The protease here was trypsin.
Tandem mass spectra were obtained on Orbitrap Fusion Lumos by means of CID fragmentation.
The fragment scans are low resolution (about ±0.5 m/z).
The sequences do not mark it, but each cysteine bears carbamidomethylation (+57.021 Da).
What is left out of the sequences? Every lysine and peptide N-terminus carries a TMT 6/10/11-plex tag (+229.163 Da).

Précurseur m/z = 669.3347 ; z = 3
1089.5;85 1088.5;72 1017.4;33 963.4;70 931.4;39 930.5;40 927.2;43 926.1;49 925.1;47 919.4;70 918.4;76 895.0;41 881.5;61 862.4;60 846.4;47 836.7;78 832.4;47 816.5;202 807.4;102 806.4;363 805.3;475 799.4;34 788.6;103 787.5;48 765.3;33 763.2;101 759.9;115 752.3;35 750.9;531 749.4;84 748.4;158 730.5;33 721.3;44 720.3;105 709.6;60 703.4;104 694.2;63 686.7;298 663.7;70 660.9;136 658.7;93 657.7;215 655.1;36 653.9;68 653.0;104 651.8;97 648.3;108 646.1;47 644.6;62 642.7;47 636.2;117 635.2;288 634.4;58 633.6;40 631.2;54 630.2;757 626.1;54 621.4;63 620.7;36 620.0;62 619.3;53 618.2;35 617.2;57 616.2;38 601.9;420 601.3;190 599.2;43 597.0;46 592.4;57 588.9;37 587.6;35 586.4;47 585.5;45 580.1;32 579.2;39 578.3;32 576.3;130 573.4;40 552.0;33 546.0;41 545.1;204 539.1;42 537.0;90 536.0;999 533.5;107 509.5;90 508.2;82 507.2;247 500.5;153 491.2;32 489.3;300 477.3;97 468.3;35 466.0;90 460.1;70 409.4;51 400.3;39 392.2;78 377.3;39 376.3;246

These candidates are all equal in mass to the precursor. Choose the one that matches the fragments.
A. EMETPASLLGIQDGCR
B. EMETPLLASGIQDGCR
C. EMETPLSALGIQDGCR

Option C.

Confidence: 99%
Interpreted peaks: {"b8-H2O^2": 536.0, "b10^2": 630.2, "b12^2": 750.9, "y7": 805.3, "b11^2": 686.7, "y5": 635.2, "y4": 507.2, "b8^2": 545.1, "b9^2 or b3-H2O": 601.3, "y6": 748.4, "y5 13C": 636.2, "b4": 720.3, "y6 13C": 749.4, "y4 13C": 508.2, "y3": 392.2, "y8": 918.4, "b8": 1088.5, "b3": 619.3, "b4 13C": 721.3, "b6": 930.5, "b7": 1017.4}